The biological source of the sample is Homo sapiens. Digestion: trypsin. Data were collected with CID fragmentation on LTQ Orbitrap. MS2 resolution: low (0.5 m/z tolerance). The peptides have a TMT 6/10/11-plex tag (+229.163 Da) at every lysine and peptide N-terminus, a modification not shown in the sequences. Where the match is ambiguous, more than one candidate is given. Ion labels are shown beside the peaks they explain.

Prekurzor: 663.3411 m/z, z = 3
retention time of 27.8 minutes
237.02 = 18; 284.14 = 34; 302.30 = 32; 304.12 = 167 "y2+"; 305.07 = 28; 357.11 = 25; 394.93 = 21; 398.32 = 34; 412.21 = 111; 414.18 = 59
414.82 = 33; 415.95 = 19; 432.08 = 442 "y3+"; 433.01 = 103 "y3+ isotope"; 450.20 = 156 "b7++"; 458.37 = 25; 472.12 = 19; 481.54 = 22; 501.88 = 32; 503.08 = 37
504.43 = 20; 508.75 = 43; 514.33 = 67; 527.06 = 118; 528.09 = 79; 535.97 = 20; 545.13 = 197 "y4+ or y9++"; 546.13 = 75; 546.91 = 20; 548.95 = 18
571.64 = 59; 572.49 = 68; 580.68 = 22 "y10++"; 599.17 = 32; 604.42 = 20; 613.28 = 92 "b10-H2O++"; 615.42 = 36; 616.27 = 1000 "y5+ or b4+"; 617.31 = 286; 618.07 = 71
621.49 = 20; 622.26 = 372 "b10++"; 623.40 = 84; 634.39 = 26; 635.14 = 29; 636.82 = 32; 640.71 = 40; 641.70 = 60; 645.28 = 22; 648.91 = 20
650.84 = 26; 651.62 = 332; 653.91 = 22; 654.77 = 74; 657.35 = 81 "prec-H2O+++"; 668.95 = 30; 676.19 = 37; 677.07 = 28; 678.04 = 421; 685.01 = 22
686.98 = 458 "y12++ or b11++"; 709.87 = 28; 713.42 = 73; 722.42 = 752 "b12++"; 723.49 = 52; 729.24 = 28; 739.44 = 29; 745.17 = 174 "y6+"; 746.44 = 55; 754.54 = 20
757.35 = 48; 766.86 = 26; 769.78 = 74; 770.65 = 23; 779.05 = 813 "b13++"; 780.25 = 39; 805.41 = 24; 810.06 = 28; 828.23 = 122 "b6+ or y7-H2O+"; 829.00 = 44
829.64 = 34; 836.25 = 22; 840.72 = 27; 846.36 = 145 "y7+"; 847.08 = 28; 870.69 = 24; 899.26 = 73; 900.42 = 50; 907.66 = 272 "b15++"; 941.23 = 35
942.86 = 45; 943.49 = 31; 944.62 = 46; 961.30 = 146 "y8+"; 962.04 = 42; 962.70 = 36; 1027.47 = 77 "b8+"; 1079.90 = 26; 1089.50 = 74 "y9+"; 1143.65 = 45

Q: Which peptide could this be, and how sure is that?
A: ATTLPDAQDTEALQER
Reliability: 0.99